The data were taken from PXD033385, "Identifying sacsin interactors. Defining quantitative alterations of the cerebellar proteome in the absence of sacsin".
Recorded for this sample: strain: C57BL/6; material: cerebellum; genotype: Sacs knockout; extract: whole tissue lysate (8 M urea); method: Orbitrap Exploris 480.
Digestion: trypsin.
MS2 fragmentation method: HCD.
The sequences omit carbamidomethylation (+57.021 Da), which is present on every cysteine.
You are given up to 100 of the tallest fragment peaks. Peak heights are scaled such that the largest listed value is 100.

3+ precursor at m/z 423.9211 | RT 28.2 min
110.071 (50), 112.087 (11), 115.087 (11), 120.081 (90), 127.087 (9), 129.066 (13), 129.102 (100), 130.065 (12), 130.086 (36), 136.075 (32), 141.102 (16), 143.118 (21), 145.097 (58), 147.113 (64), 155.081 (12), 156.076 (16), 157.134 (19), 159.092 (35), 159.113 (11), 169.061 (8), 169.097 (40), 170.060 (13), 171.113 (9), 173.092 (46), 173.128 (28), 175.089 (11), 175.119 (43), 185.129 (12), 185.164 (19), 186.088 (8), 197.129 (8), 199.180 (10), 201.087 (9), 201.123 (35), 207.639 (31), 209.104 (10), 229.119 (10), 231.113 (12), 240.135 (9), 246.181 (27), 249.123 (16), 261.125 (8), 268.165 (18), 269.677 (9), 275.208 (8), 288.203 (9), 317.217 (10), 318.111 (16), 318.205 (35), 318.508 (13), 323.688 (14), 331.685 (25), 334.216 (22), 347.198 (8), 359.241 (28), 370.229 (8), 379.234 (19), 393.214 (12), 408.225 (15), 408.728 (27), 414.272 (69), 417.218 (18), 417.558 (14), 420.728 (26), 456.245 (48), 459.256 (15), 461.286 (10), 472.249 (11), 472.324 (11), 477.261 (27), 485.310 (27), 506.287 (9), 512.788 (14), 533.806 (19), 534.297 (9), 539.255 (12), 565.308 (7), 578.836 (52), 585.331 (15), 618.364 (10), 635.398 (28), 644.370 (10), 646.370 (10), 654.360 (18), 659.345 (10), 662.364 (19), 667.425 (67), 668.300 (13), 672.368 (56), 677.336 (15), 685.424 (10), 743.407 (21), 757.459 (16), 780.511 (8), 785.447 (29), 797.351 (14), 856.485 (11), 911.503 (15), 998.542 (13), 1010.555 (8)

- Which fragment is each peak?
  {"112.09": "immonium R-NH3", "129.10": "y1-H2O", "130.09": "y1-NH3", "147.11": "y1", "159.11": "y3 2+", "173.13": "a2", "201.12": "b2", "207.64": "y4 2+", "240.14": "internal APA", "246.18": "y2", "268.17": "internal PAV", "317.22": "y3", "414.27": "y4", "472.25": "internal SRVE", "485.31": "y5", "512.79": "b10 2+", "578.84": "y11 2+", "585.33": "b5", "644.37": "a6", "654.36": "b6-H2O", "672.37": "b6", "685.42": "y7", "757.46": "a7", "785.45": "b7", "856.49": "b8"}

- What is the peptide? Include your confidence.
  #1 LSRVESLAPAVK: 99%

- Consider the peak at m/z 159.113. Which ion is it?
  That peak, m/z 159.113, is y3 2+: the last 3 residues (AVK), charge 2+.

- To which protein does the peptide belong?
  Nesprin-1 (Syne1, Q6ZWR6, Mus musculus), residues 2895 to 2906.

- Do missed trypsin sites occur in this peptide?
  1, on the C-terminal side of R3.

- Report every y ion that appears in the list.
  y1, y2, y3, y4, y5, y7 and y11.